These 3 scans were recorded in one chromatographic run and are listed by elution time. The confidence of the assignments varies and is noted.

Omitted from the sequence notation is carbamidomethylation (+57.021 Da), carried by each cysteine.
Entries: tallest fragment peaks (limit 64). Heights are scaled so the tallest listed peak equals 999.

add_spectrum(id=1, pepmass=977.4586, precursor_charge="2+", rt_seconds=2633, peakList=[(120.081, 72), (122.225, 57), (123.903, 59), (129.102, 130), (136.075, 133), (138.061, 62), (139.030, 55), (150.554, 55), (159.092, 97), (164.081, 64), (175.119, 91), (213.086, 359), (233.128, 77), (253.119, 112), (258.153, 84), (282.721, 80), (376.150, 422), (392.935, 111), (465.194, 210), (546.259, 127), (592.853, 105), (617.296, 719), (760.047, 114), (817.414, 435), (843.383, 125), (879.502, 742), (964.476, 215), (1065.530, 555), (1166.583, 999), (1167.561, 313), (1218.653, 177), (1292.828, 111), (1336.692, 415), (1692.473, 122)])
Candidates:
1) [Acetyl]-GMAGDWKTTFTVAQNER (prob. 0.55)
2) GMAGDWK[Acetyl]TTFTVAQNER (prob. 0.35)
The site of the modification is ambiguous.
Annotation, taking the likeliest candidate: 120.081 (imm F), 159.092 (imm W), 175.119 (y1+), 546.259 (y4+), 617.296 (y5+), 817.414 (y7+), 964.476 (y8+), 1065.530 (y9+), 1166.583 (y10+)

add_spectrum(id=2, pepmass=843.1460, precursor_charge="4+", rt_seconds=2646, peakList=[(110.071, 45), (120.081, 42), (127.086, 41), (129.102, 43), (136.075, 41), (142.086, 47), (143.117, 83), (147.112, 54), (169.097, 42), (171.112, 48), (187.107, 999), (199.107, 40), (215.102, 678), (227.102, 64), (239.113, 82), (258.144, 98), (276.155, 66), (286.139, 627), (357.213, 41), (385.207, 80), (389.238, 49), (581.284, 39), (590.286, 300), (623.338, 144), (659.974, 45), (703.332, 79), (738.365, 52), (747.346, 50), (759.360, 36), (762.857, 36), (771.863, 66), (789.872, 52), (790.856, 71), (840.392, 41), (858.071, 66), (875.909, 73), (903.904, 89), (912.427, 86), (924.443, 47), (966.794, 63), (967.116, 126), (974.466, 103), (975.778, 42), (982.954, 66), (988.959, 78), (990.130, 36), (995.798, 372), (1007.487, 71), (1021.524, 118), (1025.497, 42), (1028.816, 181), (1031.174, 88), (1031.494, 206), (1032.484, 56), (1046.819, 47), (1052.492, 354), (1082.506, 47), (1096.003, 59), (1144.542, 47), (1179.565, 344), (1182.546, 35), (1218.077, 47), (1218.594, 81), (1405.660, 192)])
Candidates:
1) DVAVSYYHFYHM[Oxidation]AKVHPEPGTWDSFLEK (prob. 0.99)
Annotation: 110.071 (imm H), 120.081 (imm F), 129.102 (y1-H2O+), 136.075 (imm Y), 143.117 (int(VA-CO)), 147.112 (y1+), 171.112 (int(VA)), 187.107 (a2+), 199.107 (int(PE-CO)), 215.102 (b2+), 227.102 (int(PE)), 258.144 (a3+), 276.155 (y2+), 286.139 (b3+), 357.213 (a4+), 385.207 (b4+), 389.238 (y3+), 581.284 (y10-H2O++), 590.286 (y10++), 623.338 (y5+), 703.332 (y12++), 738.365 (y6+), 762.857 (y13-H2O++), 771.863 (y13++), 858.071 (y21+++), 912.427 (y22+++), 924.443 (y7+), 982.954 (b16++), 995.798 (y24+++), 1007.487 (y8-H2O+), 1025.497 (y8+), 1028.816 (y25+++), 1052.492 (y26+++), 1096.003 (b18++), 1179.565 (y10+), 1218.077 (y20++), 1405.660 (y12+)

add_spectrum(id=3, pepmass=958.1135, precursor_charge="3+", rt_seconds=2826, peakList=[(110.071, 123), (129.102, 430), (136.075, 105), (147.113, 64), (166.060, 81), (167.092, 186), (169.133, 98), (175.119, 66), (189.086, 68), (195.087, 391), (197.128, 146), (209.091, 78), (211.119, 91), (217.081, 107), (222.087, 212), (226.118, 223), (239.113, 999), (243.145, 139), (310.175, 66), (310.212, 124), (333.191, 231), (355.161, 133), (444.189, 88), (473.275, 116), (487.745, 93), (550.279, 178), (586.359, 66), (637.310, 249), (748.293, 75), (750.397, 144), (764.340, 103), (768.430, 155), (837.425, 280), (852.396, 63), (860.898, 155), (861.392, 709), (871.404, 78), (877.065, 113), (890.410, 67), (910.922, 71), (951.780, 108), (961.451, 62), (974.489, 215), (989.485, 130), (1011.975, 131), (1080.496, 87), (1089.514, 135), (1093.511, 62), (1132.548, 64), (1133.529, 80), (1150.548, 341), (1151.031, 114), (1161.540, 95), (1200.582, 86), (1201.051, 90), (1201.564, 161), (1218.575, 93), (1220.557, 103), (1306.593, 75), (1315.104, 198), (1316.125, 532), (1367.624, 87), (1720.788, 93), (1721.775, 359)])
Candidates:
1) KNPMTNYTTVPQEFMDHSISPFMR via the M+1 peak (prob. 0.90)
Annotation: 110.071 (imm H), 136.075 (imm Y), 169.133 (int(VP-CO)), 175.119 (y1+), 197.128 (int(VP)), 226.118 (b2-NH3+), 243.145 (b2+), 355.161 (int(PQE)), 444.189 (int(NPMT)), 487.745 (y8++), 550.279 (y4+), 637.310 (y5+), 748.293 (int(PQEFMD)), 750.397 (y6+), 837.425 (y7+), 852.396 (y14-H2O++), 861.392 (y14++), 877.065 (y22+++), 910.922 (y15++), 951.780 (parent-H2O+++), 961.451 (y16++), 974.489 (y8+), 1011.975 (y17++), 1089.514 (y9+), 1093.511 (y18++), 1132.548 (b10-H2O+), 1133.529 (b10-NH3+), 1150.548 (b10+), 1161.540 (b20++), 1201.051 (y20++), 1220.557 (y10+), 1306.593 (y22-NH3++), 1315.104 (y22++), 1367.624 (y11+), 1721.775 (y14+)

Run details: organism=Homo sapiens. Digestion of the proteins employed trypsin. Ion dissociation was performed by HCD.